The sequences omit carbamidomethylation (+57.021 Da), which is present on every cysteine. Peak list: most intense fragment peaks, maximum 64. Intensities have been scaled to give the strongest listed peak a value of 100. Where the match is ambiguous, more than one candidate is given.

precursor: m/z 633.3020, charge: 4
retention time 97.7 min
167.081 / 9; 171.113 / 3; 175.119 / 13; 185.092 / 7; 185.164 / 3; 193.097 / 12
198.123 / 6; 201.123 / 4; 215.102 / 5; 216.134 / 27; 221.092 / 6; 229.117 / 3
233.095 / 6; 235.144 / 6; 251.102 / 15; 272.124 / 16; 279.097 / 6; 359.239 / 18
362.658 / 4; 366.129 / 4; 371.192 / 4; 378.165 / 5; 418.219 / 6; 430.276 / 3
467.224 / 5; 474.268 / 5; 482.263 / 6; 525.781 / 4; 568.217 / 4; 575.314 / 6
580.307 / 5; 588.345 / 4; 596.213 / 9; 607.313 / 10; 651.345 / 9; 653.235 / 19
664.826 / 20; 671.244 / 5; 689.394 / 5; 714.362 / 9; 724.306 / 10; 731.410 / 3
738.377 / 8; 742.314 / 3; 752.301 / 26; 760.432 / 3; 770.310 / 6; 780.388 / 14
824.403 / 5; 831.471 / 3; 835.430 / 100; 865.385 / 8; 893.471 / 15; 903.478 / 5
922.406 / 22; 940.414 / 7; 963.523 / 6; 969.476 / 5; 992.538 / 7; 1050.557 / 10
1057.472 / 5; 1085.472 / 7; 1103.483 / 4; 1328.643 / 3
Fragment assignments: y1 +R at 175.119 | y3 +AI at 359.239 | y4 +D at 474.268 | y5 +T at 575.314 | y6 +Y at 738.377 | y7 +P at 835.430 | y7(2+) at 418.219 | y8 +K at 963.523 | y8(2+) at 482.263 | y9 +S at 1050.557 | y9(2+) at 525.781 | y10(2+) +Y at 607.313 | y11 +D at 1328.643 | y11(2+) at 664.826 | y12(2+) +V at 714.362 | y14(2+) +GY at 824.403 | b6 at 671.244 | b7 +V at 770.310 | b9 +LG at 940.414 | b10 +Y at 1103.483 | b5-H2O at 596.213 | b6-H2O at 653.235 | b7-H2O at 752.301 | b8-H2O at 865.385 | b9-H2O at 922.406 | b10-H2O at 1085.472 | a2 at 233.095 | a7 at 742.314 | int LG at 171.113 | int GY-CO at 193.097 | int SK-H2O at 198.123 | int VD at 215.102 | int SK at 216.134 | int GY at 221.092 | int YS at 251.102 | int DY at 279.097 | int DYS at 366.129 | int YVD at 378.165
Candidate sequences:
- EMTDHGVLGYVDYSKPYTDAIR, probability 99%
Chemical formula: C112H168N28O37S
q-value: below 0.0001
Protein match: cysteine-S-conjugate beta-lyase (SPO3220, Q5LNI4)
Protein positions: 53-74
Taxon: Ruegeria pomeroyi
Residues whose order the peaks leave open: E1-G6, A20-I21
Probable second peptide in the scan: AAEVLEALYER, charge 2, m/z 632.33; its peaks: b3 at 272.124 | b4 at 371.192 | y3 at 467.224 | y4 at 580.307 | y5 at 651.345 | y6 at 780.388 | y7 at 893.471 | y8 at 992.538

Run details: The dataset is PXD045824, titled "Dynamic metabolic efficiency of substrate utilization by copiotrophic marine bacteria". Organisms in this study: Alteromonas macleodii and Ruegeria pomeroyi DSS-3. The sample: strain: DSS-3; material: cells; medium: acetate. Protease used: trypsin. Source instrument: Orbitrap Fusion.